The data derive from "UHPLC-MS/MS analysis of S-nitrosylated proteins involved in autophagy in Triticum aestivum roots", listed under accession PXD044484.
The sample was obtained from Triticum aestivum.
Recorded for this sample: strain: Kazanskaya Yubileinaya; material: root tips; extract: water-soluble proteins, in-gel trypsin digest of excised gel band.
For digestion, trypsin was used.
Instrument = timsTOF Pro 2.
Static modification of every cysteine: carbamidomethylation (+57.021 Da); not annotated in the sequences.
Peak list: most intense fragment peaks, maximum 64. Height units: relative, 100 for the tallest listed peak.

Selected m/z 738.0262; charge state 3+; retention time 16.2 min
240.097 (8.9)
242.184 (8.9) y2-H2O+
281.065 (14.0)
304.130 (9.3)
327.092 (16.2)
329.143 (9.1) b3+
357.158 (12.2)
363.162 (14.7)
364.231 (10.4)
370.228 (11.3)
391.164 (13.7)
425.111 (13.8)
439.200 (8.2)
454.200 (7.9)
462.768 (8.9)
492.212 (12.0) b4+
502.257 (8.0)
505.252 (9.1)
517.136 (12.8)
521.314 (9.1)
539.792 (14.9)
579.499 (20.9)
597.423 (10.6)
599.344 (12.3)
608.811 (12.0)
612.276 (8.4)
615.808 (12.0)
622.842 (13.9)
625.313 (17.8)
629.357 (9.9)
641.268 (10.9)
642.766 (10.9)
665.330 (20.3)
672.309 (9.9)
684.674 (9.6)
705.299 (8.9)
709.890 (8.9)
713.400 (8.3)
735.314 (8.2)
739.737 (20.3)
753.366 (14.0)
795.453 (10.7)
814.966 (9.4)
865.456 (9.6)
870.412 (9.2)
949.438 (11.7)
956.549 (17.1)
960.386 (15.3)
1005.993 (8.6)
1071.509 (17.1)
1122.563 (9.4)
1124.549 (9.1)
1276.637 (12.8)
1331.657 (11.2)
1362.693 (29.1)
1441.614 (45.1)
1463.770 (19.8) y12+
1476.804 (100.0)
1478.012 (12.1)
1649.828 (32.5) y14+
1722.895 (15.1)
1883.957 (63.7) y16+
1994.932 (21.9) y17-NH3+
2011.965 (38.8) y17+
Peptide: AEQYAGEYEAQDKELVQLK
Probability: 0.90
Chemical formula: C97H150N24O35 | Intensity explained: 20% | Bonds covered: 5 of 18 | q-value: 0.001